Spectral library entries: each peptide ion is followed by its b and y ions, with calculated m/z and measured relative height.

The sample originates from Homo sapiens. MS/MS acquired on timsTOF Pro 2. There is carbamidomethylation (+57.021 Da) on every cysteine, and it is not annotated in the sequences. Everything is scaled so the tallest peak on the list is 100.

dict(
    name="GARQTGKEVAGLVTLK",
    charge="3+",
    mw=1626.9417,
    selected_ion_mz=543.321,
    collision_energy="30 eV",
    peakList=[(260.197,22,"y2"),(350.198,40,"b7 2+"),(361.245,8,"y3"),(400.766,29,"y8 2+"),(413.226,24,"b4"),(414.720,100,"b8 2+"),(460.313,16,"y4"),(464.254,61,"b9 2+"),(499.773,63,"b10 2+"),(514.273,28,"b5"),(528.283,35,"b11 2+"),(529.334,37,"y10 2+"),(571.295,58,"b6"),(573.397,13,"y5"),(584.825,21,"b12 2+"),(630.419,38,"y6"),(634.359,25,"b13 2+"),(684.883,40,"b14 2+"),(699.390,38,"b7"),(701.456,75,"y7"),(741.425,25,"b15 2+"),(800.524,40,"y8"),(828.432,19,"b8"),(927.501,21,"b9"),(929.567,19,"y9"),(998.538,25,"b10"),(1057.662,23,"y10"),(1168.643,16,"b12")]
)

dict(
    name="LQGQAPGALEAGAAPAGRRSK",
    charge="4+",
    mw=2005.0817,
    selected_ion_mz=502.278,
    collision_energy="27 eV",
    peakList=[(386.233,88,"y7 2+"),(421.751,88,"y8 2+"),(457.270,59,"y9 2+"),(485.781,48,"y10 2+"),(498.267,73,"b5"),(521.299,100,"y11 2+"),(585.821,55,"y12 2+"),(595.320,38,"b6"),(642.363,40,"y13 2+"),(652.341,16,"b7"),(674.406,33,"y6"),(677.881,48,"y14 2+"),(706.392,8,"y15 2+"),(723.378,34,"b8"),(836.462,37,"b9"),(1093.564,10,"b12")]
)

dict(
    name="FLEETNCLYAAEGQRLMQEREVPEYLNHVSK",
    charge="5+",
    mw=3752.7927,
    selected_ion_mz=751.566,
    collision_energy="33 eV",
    peakList=[(261.160,91,"b2"),(390.202,64,"b3"),(620.293,100,"b5"),(735.889,73,"y12 2+"),(948.451,60,"b16 2+"),(1007.450,59,"b8")]
)

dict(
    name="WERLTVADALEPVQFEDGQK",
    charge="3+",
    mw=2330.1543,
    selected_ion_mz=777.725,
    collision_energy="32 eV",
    peakList=[(332.193,17,"y3"),(426.198,31,"y7 2+"),(428.737,23,"b7 2+"),(447.220,37,"y4"),(472.230,30,"b3"),(475.733,22,"y8 2+"),(486.251,30,"b8 2+"),(521.769,39,"b9 2+"),(524.259,100,"y9 2+"),(576.262,23,"y5"),(578.311,52,"b10 2+"),(585.314,23,"b4"),(588.780,24,"y10 2+"),(642.833,38,"b11 2+"),(680.841,29,"y12 2+"),(686.362,20,"b5"),(691.359,33,"b12 2+"),(723.331,28,"y6"),(740.893,17,"b13 2+"),(785.430,15,"b6"),(804.923,28,"b14 2+"),(851.389,15,"y7"),(856.468,5,"b7"),(878.457,25,"b15 2+"),(950.458,26,"y8"),(971.495,21,"b8"),(1029.002,13,"b18 2+"),(1042.532,21,"b9"),(1047.510,95,"y9"),(1155.616,15,"b10"),(1176.553,21,"y10"),(1284.658,35,"b11"),(1289.637,11,"y11")]
)

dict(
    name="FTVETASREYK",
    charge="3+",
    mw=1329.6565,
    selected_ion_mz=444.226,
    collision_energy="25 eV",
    peakList=[(310.176,57,"y2"),(427.722,96,"y7 2+"),(492.243,65,"y8 2+"),(541.777,100,"y9 2+"),(592.301,75,"y10 2+"),(753.389,30,"y6"),(854.437,29,"y7"),(983.479,36,"y8")]
)

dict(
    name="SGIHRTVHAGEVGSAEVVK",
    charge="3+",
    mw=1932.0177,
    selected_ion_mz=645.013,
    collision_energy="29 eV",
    peakList=[(326.680,74,"b6 2+"),(480.262,79,"b9 2+"),(508.773,100,"b10 2+"),(573.294,75,"b11 2+"),(591.809,98,"y12 2+"),(622.828,85,"b12 2+"),(689.383,59,"y7"),(788.451,45,"y8"),(838.447,98,"y16 2+"),(893.963,44,"b18 2+"),(974.515,41,"y10")]
)

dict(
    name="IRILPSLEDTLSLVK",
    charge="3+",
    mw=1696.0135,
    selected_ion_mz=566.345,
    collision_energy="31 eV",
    peakList=[(246.181,41,"y2"),(270.192,39,"b2"),(359.265,51,"y3"),(383.277,52,"b3"),(397.268,44,"b7 2+"),(446.297,16,"y4"),(496.361,81,"b4"),(519.303,59,"b9 2+"),(559.381,21,"y5"),(593.413,22,"b5"),(601.337,32,"y11 2+"),(660.429,25,"y6"),(680.445,100,"b6"),(775.456,34,"y7"),(793.529,60,"b7"),(904.499,51,"y8"),(922.572,12,"b8"),(1017.583,17,"y9"),(1037.599,19,"b9"),(1104.615,32,"y10")]
)

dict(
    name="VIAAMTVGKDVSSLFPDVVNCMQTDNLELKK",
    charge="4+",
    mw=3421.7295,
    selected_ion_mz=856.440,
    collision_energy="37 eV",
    peakList=[(213.160,18,"b2"),(284.197,26,"b3"),(355.234,31,"b4"),(388.292,21,"y3"),(486.274,25,"b5"),(493.771,34,"b10 2+"),(543.305,43,"b11 2+"),(586.821,44,"b12 2+"),(587.322,22,"b6"),(686.391,21,"b7"),(686.879,40,"b14 2+"),(690.336,24,"y11 2+"),(743.412,24,"b8"),(744.461,26,"y6"),(747.358,20,"y12 2+"),(760.413,25,"b15 2+"),(796.892,38,"y13 2+"),(846.426,14,"y14 2+"),(866.453,23,"b17 2+"),(871.507,29,"b9"),(903.940,28,"y15 2+"),(952.466,100,"y16 2+"),(960.536,25,"y8"),(986.534,41,"b10"),(1022.543,30,"b20 2+"),(1026.000,32,"y17 2+"),(1082.542,20,"y18 2+"),(1085.602,19,"b11"),(1088.595,21,"y9"),(1102.558,36,"b21 2+"),(1126.058,21,"y19 2+"),(1169.574,31,"y20 2+"),(1172.634,23,"b12"),(1219.635,16,"y10"),(1259.666,21,"b13"),(1372.750,40,"b14"),(1453.708,17,"b27 2+"),(1493.709,17,"y12"),(1519.819,7,"b15"),(1592.777,17,"y13")]
)

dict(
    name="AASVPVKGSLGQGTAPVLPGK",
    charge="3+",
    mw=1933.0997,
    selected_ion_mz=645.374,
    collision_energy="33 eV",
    peakList=[(204.134,81,"y2"),(301.187,100,"y3"),(414.271,95,"y4"),(484.282,14,"y10 2+"),(610.392,92,"y6"),(627.346,53,"b14 2+"),(681.429,54,"y7"),(705.409,66,"y15 2+"),(711.391,56,"b16 2+"),(782.477,47,"y8"),(803.470,71,"y17 2+"),(817.467,39,"b18 2+"),(839.499,76,"y9"),(853.004,45,"y18 2+"),(896.520,35,"y19 2+"),(910.536,7,"b10"),(967.557,40,"y10"),(1224.695,49,"y13"),(1281.716,30,"y14"),(1409.811,40,"y15")]
)

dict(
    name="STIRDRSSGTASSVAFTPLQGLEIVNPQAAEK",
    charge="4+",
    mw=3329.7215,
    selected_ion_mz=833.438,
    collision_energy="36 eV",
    peakList=[(365.204,40,"b6 2+"),(418.230,45,"y4"),(546.288,35,"y5"),(606.335,14,"y11 2+"),(643.341,70,"y6"),(698.875,85,"y13 2+"),(703.355,56,"b14 2+"),(738.874,69,"b15 2+"),(755.417,68,"y14 2+"),(757.384,81,"y7"),(803.944,84,"y15 2+"),(812.408,60,"b16 2+"),(856.452,100,"y8"),(862.932,69,"b17 2+"),(911.458,69,"b18 2+"),(960.486,55,"b9"),(968.000,64,"b19 2+"),(969.536,35,"y9"),(1032.029,46,"b20 2+"),(1060.540,69,"b21 2+"),(1061.533,61,"b10"),(1098.579,69,"y10"),(1117.082,36,"b22 2+"),(1181.604,69,"b23 2+"),(1211.663,51,"y11"),(1238.146,44,"b24 2+"),(1268.684,30,"y12"),(1287.680,41,"b25 2+"),(1344.701,97,"b26 2+"),(1396.743,51,"y13")]
)

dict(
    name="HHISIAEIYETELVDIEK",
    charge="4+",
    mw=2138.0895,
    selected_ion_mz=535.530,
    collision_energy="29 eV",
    peakList=[(275.125,46,"b2"),(388.209,42,"b3"),(389.239,27,"y3"),(394.706,100,"b7 2+"),(475.241,28,"b4"),(504.266,43,"y4"),(588.325,34,"b5"),(603.335,29,"y5"),(647.825,20,"b11 2+"),(659.362,24,"b6"),(716.419,36,"y6"),(788.405,47,"b7"),(845.461,34,"y7"),(901.489,41,"b8"),(946.509,48,"y8"),(1075.552,43,"y9"),(1193.595,21,"b10")]
)

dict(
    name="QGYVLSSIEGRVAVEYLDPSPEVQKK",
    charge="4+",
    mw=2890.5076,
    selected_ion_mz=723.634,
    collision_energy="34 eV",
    peakList=[(349.151,72,"b3"),(364.719,100,"y6 2+"),(403.266,29,"y3"),(456.761,83,"y8 2+"),(514.275,52,"y9 2+"),(652.348,25,"y11 2+"),(680.865,78,"b13 2+"),(716.870,18,"y12 2+"),(728.430,78,"y6"),(730.399,30,"b14 2+"),(735.367,54,"b7"),(766.404,34,"y13 2+"),(794.920,72,"b15 2+"),(801.922,34,"y14 2+"),(815.462,40,"y7"),(848.451,74,"b8"),(876.452,48,"b16 2+"),(912.515,61,"y8"),(990.507,38,"b18 2+"),(1027.542,66,"y9"),(1039.034,81,"b19 2+"),(1289.685,54,"b12"),(1303.689,56,"y11")]
)